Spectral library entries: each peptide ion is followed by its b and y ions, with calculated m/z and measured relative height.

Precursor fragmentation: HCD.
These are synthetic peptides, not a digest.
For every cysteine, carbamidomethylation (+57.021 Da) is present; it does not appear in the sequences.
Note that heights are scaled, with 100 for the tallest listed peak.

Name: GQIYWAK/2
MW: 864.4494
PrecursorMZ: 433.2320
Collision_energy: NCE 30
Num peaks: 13
147.113 21 y1
186.087 100 b2
218.150 52 y2
284.150 5 y4^2
299.171 7 b3
340.692 1 y5^2
404.229 56 y3
404.721 1 y6^2
462.235 1 b4
567.293 59 y4
648.314 1 b5
680.377 51 y5
719.351 1 b6

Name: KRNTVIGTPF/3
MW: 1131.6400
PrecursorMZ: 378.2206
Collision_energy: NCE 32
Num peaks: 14
166.086 33 y1
250.651 5 b4^2
263.139 100 y2
285.203 2 b2
300.185 15 b5^2
356.727 16 b6^2
385.238 7 b7^2
399.246 4 b3
435.761 10 b8^2
500.294 11 b4
599.362 43 b5
712.446 13 b6
769.468 43 b7
870.516 3 b8

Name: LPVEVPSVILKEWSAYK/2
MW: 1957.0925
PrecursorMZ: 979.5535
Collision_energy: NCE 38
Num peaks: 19
147.113 9 y1
211.144 51 b2
310.176 17 y2
310.213 26 b3
381.213 7 y3
439.255 100 b4
468.245 12 y4
538.324 15 b5
654.325 16 y5
710.895 5 y12^2
783.367 22 y6
821.477 4 b8
911.462 17 y7
1024.546 15 y8
1137.630 9 y9
1236.699 2 y10
1323.731 4 y11
1420.783 36 y12
1519.852 2 y13

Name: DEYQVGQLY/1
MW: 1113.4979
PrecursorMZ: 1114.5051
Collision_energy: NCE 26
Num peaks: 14
182.081 5 y1
245.077 21 b2
295.165 9 y2
408.140 34 b3
423.224 7 y3
480.245 5 y4
536.199 100 b4
579.314 27 y5
635.267 94 b5
692.289 20 b6
707.372 12 y6
820.347 43 b7
870.436 8 y7
933.431 76 b8

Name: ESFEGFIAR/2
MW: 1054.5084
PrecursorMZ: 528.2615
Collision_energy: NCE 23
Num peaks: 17
175.119 7 y1
217.082 9 b2
246.156 31 y2
346.690 2 y6^2
359.240 35 y3
364.150 4 b3
420.224 21 y7^2
463.740 4 y8^2
493.193 5 b4
506.309 18 y4
550.214 1 b5
563.330 100 y5
692.373 37 y6
697.283 2 b6
810.367 1 b7
839.441 22 y7
926.473 3 y8

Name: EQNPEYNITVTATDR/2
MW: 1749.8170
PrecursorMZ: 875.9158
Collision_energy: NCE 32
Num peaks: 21
175.119 21 y1
258.108 28 b2
290.146 3 y2
372.151 10 b3
391.194 8 y3
462.231 11 y4
469.204 1 b4
563.278 34 y5
598.247 1 b5
662.347 23 y6
690.344 16 y12^2
747.365 2 y13^2
761.310 2 b6
763.394 75 y7
876.479 29 y8
988.437 1 b8
990.521 63 y9
1153.585 67 y10
1282.627 15 y11
1379.680 100 y12
1493.723 19 y13